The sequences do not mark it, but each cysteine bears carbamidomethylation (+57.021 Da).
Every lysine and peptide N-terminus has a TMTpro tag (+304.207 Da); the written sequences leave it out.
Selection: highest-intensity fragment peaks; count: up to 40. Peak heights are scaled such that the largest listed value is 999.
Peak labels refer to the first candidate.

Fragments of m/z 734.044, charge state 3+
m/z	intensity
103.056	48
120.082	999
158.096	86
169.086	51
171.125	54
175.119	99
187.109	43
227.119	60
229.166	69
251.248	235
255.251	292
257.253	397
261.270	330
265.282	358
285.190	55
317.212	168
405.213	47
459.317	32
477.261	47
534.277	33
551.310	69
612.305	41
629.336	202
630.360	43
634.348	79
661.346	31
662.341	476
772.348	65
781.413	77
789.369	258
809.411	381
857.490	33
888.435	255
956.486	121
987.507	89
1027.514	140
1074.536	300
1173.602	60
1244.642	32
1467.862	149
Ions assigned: 175.12 -> y1 +R | 629.34 -> y6 | 789.37 -> y7 +C | 888.44 -> y8 +V | 987.51 -> y9 +V | 1074.54 -> y10 +S | 1173.60 -> y11 +V | 1244.64 -> y12 +A | 477.26 -> b2 +GD | 534.28 -> b3 +G | 662.34 -> b4 +Q | 809.41 -> b5 +F | 956.49 -> b6 +F | 1027.51 -> b7 +A | 612.31 -> y6-NH3 | 772.35 -> y7-NH3 | 634.35 -> a4 | 781.41 -> a5 | 187.11 -> internal-VS | 405.21 -> internal-FAVS | 120.08 -> Imm-F
Proposed sequence: GDGQFFAVSVVCPQTGAR
Match confidence: confident, 99%
Modified residues: only the fixed ones
Elemental formula: C90[13C]7H151N25[15N]2O29S
Calculated mass: 2199.1067 Da
Matched intensity: 60%
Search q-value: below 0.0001
Taxon: Cricetulus griseus
Residues whose order the peaks leave open: G1-D2, P13-A17

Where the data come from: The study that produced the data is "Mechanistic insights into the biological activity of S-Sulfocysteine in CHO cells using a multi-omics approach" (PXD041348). The sample originates from Cricetulus griseus. Proteins were cut into peptides with trypsin. The mass spectrometer was timsTOF Pro.